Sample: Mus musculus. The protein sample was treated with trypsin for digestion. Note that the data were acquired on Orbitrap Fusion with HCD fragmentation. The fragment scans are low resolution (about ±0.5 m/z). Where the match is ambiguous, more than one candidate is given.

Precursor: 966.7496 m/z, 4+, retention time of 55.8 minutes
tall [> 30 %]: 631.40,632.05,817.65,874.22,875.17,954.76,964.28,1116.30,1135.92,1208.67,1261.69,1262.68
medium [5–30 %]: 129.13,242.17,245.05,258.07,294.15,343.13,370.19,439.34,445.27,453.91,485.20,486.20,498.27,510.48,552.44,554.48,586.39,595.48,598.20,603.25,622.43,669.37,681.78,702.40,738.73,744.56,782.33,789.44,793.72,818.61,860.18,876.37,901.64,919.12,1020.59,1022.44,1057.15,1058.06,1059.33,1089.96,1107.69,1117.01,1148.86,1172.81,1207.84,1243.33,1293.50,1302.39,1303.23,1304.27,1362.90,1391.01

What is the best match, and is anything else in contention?
ILRDVHTALSTPGSGQLPGTNDLASTPGSGSSSVSAGLQK
Confidence in the match: very strong, 99%

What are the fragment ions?
y4 445.27, y6 +SA 603.25, y7 +V 702.40, y8 +S 789.44, y11 +GSS 1020.59, y12 +S 1107.69, y14 +PG 1261.69, y14^2+ 631.40, y15 +T 1362.90, b4 498.27, b8^2+ 453.91, b9^2+ +L 510.48, b11 +ST 1207.84, b17^2+ 874.22, b23^2+ 1172.81, b23^3+ 782.33, b26^2+ +AST 1302.39, y1-18 129.13, y3-18 370.19, y6-17 586.39, b26-18^2+ 1293.50, b13^2+ or y15^2+ 681.78, b22^3+ or b15-18^2+ 744.56, b16^2+ or y18^2+ 817.65, y24^2+ or b22^2+ 1116.30, y14 isotope 1262.68

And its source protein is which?
Disabled homolog 2-interacting protein (Dab2ip, Q3UHC7), residues 645 to 684.

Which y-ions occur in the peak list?
y4, y6, y7, y8, y11, y12, y14 and y15.

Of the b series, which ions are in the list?
b4, b8, b9, b11, b17, b23 and b26.

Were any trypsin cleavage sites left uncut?
The chain stayed uncut after R3, which makes 1.